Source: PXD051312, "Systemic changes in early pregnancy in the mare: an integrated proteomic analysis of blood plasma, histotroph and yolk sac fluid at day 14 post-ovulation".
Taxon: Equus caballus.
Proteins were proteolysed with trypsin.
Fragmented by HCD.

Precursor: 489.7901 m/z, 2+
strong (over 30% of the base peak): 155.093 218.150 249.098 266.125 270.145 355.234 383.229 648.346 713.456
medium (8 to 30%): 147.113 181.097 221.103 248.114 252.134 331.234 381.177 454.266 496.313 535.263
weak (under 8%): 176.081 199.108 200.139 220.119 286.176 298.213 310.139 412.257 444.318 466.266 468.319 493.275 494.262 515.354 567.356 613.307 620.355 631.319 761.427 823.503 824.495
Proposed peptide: HQPTAIIAK 0.99
Elemental formula: C44H75N13O12
Theoretical neutral mass: 977.5658 Da
Intensity explained: 72%
Bonds covered: 6 of 8
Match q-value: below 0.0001
Protein: Transketolase (TKT, A0A9L0SW60)
Residues: 233-241
Neutral mass: 977.566 Da
Identified fragments: b2+ = 266.125; b2-NH3+ = 249.098; int PTAI = 383.229; int PTA = 270.145; y7+ = 713.456; y2+ = 218.150; b6+ = 648.346; y1+ = 147.113; int PTA-H2O = 252.134; b5+ = 535.263; y3+ = 331.234; b2-H2O+ = 248.114; int PTAII = 496.313; int PT-H2O = 181.097; y2-H2O+ = 200.139; int PT = 199.108; y8-NH3+ = 824.495; y4+ = 444.318; y8-H2O++ = 412.257; int TAI = 286.176; y5+ = 515.354; int AII = 298.213; b7+ = 761.427; a6+ = 620.355; y8-H2O+ = 823.503; b6-NH3+ = 631.319